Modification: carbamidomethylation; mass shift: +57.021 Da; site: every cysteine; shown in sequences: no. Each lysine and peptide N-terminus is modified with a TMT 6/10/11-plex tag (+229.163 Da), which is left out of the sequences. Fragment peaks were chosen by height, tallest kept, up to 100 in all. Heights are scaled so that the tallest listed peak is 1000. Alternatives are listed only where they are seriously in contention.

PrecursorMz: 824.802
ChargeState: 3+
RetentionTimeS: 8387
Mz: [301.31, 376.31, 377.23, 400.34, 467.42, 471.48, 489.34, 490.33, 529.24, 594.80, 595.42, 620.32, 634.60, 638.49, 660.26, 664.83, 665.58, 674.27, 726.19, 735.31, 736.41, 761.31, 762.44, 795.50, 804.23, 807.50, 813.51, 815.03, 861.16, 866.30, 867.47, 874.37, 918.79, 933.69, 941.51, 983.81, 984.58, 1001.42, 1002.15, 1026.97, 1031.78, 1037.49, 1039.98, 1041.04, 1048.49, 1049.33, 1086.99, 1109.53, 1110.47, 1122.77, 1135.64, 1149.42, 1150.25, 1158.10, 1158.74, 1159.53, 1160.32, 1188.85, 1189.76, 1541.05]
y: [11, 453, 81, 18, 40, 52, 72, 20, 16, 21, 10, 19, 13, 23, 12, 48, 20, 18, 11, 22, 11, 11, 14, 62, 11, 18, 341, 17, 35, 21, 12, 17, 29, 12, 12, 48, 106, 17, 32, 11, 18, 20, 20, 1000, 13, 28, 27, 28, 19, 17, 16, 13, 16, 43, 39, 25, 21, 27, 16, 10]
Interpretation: AVAPMEIVLALSDQESGKR
Conf.: 99%
Could also be: -
Modifications: only the fixed ones | Formula: C102[13C]8H188N26[15N]2O33S | Monoisotopic mass: 2471.3823 Da | Backbone bonds with an ion: 2 of 18 | Source protein: Uncharacterized protein (PAPYR_4589, A0ABQ8UQA8) | Protein's organism: Paratrimastix pyriformis | Measured neutral mass: 2471.384 Da | Order not fixed by the main ion series: V2-D13, Q14-R19
Fragment ions: 467.42 (y(6)^2+); 1086.99 (y(18)^2+)

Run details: Species: Paratrimastix pyriformis. Sample conditions: material: cells; tmt channels: differential centrifugation subcellular fractions (LOPIT). Digestion enzyme: trypsin. MS instrument: Orbitrap Fusion | fragmentation: CID. MS2 resolution: low (0.5 m/z tolerance).